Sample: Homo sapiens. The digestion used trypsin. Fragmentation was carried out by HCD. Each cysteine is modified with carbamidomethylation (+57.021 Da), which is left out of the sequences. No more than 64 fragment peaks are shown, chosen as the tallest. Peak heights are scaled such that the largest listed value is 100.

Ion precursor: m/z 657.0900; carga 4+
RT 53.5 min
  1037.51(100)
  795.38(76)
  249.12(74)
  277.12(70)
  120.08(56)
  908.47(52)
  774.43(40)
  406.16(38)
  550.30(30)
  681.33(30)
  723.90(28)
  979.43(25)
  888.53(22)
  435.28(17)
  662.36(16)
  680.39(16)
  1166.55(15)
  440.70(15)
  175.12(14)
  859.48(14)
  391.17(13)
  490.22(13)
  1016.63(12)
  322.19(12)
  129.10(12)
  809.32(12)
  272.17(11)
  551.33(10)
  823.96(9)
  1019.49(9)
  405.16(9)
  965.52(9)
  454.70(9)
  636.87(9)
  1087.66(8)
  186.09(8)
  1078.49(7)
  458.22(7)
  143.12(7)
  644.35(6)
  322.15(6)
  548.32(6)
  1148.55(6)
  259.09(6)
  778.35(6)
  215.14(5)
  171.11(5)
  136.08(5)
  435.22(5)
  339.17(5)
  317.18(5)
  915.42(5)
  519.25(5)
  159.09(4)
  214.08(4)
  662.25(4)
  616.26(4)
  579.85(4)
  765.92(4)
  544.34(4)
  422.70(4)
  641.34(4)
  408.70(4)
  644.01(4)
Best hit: M(ox)DENRFVAVTSSNAAKLLNLYPR, 99%
Mods: oxidation on M1; Monoisotopic mass: 2624.3381 Da; Cleavages seen: 16 of 22; Measured neutral mass: 2624.331 Da; Residues whose order the peaks leave open: M1-R5, L20-Y21
Assigned peaks:
175.12 y1+
272.17 y2+
548.32 y4+
662.36 y5+
888.53 y7+
1016.63 y8+
1087.66 y9+
544.34 y9++
579.85 y10++
636.87 y11++
680.39 y12++
723.90 y13++
774.43 y14++
823.96 y15++
859.48 y16++
662.25 b5+
809.32 b6+
405.16 b6++
454.70 b7++
979.43 b8+
490.22 b8++
1078.49 b9+
765.92 y14-NH3++
120.08 Imm-F
136.08 Imm-Y